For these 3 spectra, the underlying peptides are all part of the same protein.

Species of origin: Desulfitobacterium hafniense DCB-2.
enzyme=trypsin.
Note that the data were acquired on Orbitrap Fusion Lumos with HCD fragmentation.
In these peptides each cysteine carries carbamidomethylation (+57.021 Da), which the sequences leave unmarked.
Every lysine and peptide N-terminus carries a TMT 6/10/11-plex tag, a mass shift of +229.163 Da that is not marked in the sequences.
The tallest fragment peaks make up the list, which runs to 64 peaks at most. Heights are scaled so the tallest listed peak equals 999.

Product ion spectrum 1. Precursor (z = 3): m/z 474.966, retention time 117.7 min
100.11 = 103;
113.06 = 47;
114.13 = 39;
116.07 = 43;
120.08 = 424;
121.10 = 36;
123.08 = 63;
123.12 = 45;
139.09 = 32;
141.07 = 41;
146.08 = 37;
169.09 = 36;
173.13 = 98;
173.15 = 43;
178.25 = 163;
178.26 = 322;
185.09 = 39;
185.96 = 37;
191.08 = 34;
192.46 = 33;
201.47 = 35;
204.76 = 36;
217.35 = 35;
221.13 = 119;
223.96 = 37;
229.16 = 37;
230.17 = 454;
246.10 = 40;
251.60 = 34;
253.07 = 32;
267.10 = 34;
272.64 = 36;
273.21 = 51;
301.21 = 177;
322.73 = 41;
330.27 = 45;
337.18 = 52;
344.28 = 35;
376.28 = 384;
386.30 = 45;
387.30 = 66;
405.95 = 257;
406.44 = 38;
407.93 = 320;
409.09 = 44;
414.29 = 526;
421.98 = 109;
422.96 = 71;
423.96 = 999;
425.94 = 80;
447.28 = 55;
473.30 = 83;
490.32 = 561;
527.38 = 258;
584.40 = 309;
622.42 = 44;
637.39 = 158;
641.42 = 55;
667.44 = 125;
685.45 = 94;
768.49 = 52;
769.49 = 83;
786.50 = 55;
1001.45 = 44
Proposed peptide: ALLGTTFNK, 99%
Matched peaks:
100.11 = 103 n/a;
113.06 = 47 n/a;
114.13 = 39 n/a;
116.07 = 43 n/a;
120.08 = 424 imm. F;
121.10 = 36 n/a;
123.08 = 63 n/a;
123.12 = 45 n/a;
139.09 = 32 n/a;
141.07 = 41 n/a;
146.08 = 37 n/a;
169.09 = 36 n/a;
173.13 = 98 n/a;
173.15 = 43 n/a;
178.25 = 163 n/a;
178.26 = 322 n/a;
185.09 = 39 n/a;
185.96 = 37 n/a;
191.08 = 34 n/a;
192.46 = 33 n/a;
201.47 = 35 n/a;
204.76 = 36 n/a;
217.35 = 35 n/a;
221.13 = 119 n/a;
223.96 = 37 n/a;
229.16 = 37 n/a;
230.17 = 454 whole tag;
246.10 = 40 n/a;
251.60 = 34 n/a;
253.07 = 32 n/a;
267.10 = 34 n/a;
272.64 = 36 n/a;
273.21 = 51 a1;
301.21 = 177 b1;
322.73 = 41 n/a;
330.27 = 45 n/a;
337.18 = 52 n/a;
344.28 = 35 n/a;
376.28 = 384 y1;
386.30 = 45 a2;
387.30 = 66 n/a;
405.95 = 257 n/a;
406.44 = 38 n/a;
407.93 = 320 n/a;
409.09 = 44 n/a;
414.29 = 526 b2;
421.98 = 109 n/a;
422.96 = 71 n/a;
423.96 = 999 n/a;
425.94 = 80 n/a;
447.28 = 55 n/a;
473.30 = 83 y2-NH3;
490.32 = 561 y2;
527.38 = 258 b3;
584.40 = 309 b4;
622.42 = 44 n/a;
637.39 = 158 y3;
641.42 = 55 n/a;
667.44 = 125 b5-H2O;
685.45 = 94 b5;
768.49 = 52 b6-H2O;
769.49 = 83 n/a;
786.50 = 55 b6;
1001.45 = 44 n/a

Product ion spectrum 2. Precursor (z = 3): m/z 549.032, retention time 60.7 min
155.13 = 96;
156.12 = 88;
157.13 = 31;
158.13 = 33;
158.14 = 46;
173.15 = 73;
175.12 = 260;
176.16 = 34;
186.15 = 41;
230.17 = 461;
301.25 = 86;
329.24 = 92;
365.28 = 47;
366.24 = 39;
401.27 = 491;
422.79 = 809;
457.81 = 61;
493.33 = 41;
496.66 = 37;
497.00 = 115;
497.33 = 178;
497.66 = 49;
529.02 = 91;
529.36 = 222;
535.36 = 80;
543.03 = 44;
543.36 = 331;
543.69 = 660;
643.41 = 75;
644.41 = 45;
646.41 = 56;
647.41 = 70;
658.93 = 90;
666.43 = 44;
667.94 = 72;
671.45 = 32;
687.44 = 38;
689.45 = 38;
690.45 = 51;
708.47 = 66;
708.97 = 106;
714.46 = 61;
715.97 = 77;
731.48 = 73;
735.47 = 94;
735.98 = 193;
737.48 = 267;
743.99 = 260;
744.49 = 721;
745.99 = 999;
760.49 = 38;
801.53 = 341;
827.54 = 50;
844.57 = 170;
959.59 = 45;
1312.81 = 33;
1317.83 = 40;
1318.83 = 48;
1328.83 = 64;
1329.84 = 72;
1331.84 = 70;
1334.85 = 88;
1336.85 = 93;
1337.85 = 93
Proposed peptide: VKDIAGAKR, 99%
Matched peaks:
155.13 = 96 n/a;
156.12 = 88 n/a;
157.13 = 31 n/a;
158.13 = 33 n/a;
158.14 = 46 n/a;
173.15 = 73 n/a;
175.12 = 260 y1;
176.16 = 34 n/a;
186.15 = 41 n/a;
230.17 = 461 whole tag;
301.25 = 86 a1;
329.24 = 92 b1;
365.28 = 47 n/a;
366.24 = 39 y5^2;
401.27 = 491 b3^2;
422.79 = 809 y6^2;
457.81 = 61 b4^2;
493.33 = 41 b5^2;
496.66 = 37 n/a;
497.00 = 115 n/a;
497.33 = 178 n/a;
497.66 = 49 n/a;
529.02 = 91 n/a;
529.36 = 222 n/a;
535.36 = 80 n/a;
543.03 = 44 precursor-H2O^3;
543.36 = 331 precursor-NH3^3;
543.69 = 660 n/a;
643.41 = 75 y4-NH3;
644.41 = 45 n/a;
646.41 = 56 n/a;
647.41 = 70 n/a;
658.93 = 90 y8^2;
666.43 = 44 n/a;
667.94 = 72 n/a;
671.45 = 32 n/a;
687.44 = 38 n/a;
689.45 = 38 n/a;
690.45 = 51 n/a;
708.47 = 66 n/a;
708.97 = 106 n/a;
714.46 = 61 n/a;
715.97 = 77 n/a;
731.48 = 73 y5;
735.47 = 94 n/a;
735.98 = 193 n/a;
737.48 = 267 n/a;
743.99 = 260 n/a;
744.49 = 721 n/a;
745.99 = 999 n/a;
760.49 = 38 n/a;
801.53 = 341 b3;
827.54 = 50 y6-NH3;
844.57 = 170 y6;
959.59 = 45 y7;
1312.81 = 33 n/a;
1317.83 = 40 n/a;
1318.83 = 48 n/a;
1328.83 = 64 n/a;
1329.84 = 72 n/a;
1331.84 = 70 n/a;
1334.85 = 88 n/a;
1336.85 = 93 n/a;
1337.85 = 93 n/a

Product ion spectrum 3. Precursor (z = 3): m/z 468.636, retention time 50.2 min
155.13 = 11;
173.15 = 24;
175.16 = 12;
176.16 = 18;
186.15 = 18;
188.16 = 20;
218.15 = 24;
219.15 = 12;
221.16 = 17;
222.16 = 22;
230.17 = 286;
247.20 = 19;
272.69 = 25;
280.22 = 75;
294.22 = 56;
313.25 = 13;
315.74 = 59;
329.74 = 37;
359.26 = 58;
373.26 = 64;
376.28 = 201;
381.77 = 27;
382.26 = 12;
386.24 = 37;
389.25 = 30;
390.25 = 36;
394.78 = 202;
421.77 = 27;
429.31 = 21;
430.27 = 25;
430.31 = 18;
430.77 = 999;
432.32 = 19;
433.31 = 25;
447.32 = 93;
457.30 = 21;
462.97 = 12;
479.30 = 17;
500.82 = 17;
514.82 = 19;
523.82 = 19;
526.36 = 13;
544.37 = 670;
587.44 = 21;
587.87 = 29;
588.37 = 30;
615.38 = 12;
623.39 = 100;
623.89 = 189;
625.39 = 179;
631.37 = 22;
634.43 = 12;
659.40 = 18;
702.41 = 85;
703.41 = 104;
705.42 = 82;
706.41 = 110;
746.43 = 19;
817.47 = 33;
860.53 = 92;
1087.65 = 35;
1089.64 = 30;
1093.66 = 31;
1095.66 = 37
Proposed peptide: KASDPAK, 99%
Matched peaks:
155.13 = 11 n/a;
173.15 = 24 n/a;
175.16 = 12 n/a;
176.16 = 18 n/a;
186.15 = 18 n/a;
188.16 = 20 n/a;
218.15 = 24 n/a;
219.15 = 12 n/a;
221.16 = 17 n/a;
222.16 = 22 n/a;
230.17 = 286 whole tag;
247.20 = 19 n/a;
272.69 = 25 y3^2;
280.22 = 75 n/a;
294.22 = 56 b1^2;
313.25 = 13 n/a;
315.74 = 59 n/a;
329.74 = 37 b2^2;
359.26 = 58 n/a;
373.26 = 64 b3^2;
376.28 = 201 y1;
381.77 = 27 n/a;
382.26 = 12 n/a;
386.24 = 37 n/a;
389.25 = 30 n/a;
390.25 = 36 n/a;
394.78 = 202 n/a;
421.77 = 27 b4-H2O^2;
429.31 = 21 y2-H2O;
430.27 = 25 n/a;
430.31 = 18 n/a;
430.77 = 999 b4^2;
432.32 = 19 n/a;
433.31 = 25 n/a;
447.32 = 93 y2;
457.30 = 21 n/a;
462.97 = 12 n/a;
479.30 = 17 b5^2;
500.82 = 17 n/a;
514.82 = 19 b6^2;
523.82 = 19 n/a;
526.36 = 13 y3-H2O;
544.37 = 670 y3;
587.44 = 21 b1;
587.87 = 29 n/a;
588.37 = 30 n/a;
615.38 = 12 n/a;
623.39 = 100 n/a;
623.89 = 189 n/a;
625.39 = 179 n/a;
631.37 = 22 n/a;
634.43 = 12 n/a;
659.40 = 18 y4;
702.41 = 85 n/a;
703.41 = 104 n/a;
705.42 = 82 n/a;
706.41 = 110 n/a;
746.43 = 19 y5;
817.47 = 33 y6;
860.53 = 92 b4;
1087.65 = 35 n/a;
1089.64 = 30 n/a;
1093.66 = 31 n/a;
1095.66 = 37 n/a

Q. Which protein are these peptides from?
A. Putative cell wall binding repeat 2-containing protein (Dhaf_4483, B8FWI6).

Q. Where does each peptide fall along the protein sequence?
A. VKDIAGAKR (205-213), KASDPAK (971-977), ALLGTTFNK (1046-1054).

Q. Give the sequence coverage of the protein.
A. Of 1135 residues, they cover 25 (2%).